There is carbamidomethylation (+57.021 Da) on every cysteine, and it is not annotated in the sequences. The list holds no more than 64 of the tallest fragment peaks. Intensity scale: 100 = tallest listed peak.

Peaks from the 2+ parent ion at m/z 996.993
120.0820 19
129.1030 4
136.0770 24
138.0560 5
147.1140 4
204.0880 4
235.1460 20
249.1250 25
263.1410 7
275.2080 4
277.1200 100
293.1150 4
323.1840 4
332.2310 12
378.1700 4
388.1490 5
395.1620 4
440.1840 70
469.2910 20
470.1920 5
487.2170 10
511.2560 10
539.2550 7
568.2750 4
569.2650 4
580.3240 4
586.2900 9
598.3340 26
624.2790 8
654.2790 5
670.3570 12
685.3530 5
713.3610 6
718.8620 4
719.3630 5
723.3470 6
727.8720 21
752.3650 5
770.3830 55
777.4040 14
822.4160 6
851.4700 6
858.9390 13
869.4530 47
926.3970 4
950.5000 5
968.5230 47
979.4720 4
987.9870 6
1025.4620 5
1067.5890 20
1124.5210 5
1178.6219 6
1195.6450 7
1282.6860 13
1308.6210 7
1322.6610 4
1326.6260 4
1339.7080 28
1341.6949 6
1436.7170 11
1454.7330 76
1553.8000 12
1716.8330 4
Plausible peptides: {"FEYVN(deam)GSQVVVGDEHGKK": "high, 99%"}
Modifications: deamidation on N5; Elemental formula: C88H133N23O30; Intensity explained: 88%; Precursor neutral mass: 1991.971 Da
Identified fragments:
m/z 120.0820: immonium F
m/z 129.1030: y1-H2O
m/z 136.0770: immonium Y
m/z 147.1140: y1
m/z 235.1460: internal YV-CO
m/z 249.1250: a2
m/z 263.1410: internal YV
m/z 275.2080: y2
m/z 277.1200: b2
m/z 293.1150: internal EY
m/z 323.1840: internal HGK
m/z 332.2310: y3
m/z 378.1700: internal YVN(deam)
m/z 388.1490: internal N(deam)GSQ
m/z 440.1840: b3
m/z 469.2910: y4
m/z 511.2560: a4
m/z 539.2550: b4
m/z 580.3240: y5-H2O
m/z 598.3340: y5
m/z 654.2790: b5
m/z 670.3570: y13^2
m/z 713.3610: y6
m/z 718.8620: y14-H2O^2
m/z 719.3630: y14-NH3^2
m/z 727.8720: y14^2
m/z 752.3650: y7-H2O
m/z 770.3830: y7
m/z 777.4040: y15^2
m/z 858.9390: y16^2
m/z 869.4530: y8
m/z 926.3970: b8
m/z 968.5230: y9
m/z 987.9870: precursor-H2O^2
m/z 1025.4620: b9
m/z 1067.5890: y10
m/z 1124.5210: b10
m/z 1178.6219: y11-NH3
m/z 1195.6450: y11
m/z 1282.6860: y12
m/z 1339.7080: y13
m/z 1436.7170: y14-H2O
m/z 1454.7330: y14
m/z 1553.8000: y15

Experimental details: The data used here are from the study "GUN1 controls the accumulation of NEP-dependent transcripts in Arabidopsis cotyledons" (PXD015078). This sample is of Arabidopsis thaliana origin. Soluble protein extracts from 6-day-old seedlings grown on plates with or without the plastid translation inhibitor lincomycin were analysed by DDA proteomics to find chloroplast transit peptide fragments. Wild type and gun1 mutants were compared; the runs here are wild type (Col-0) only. Digestion enzyme: trypsin. Analysis was carried out on Q Exactive.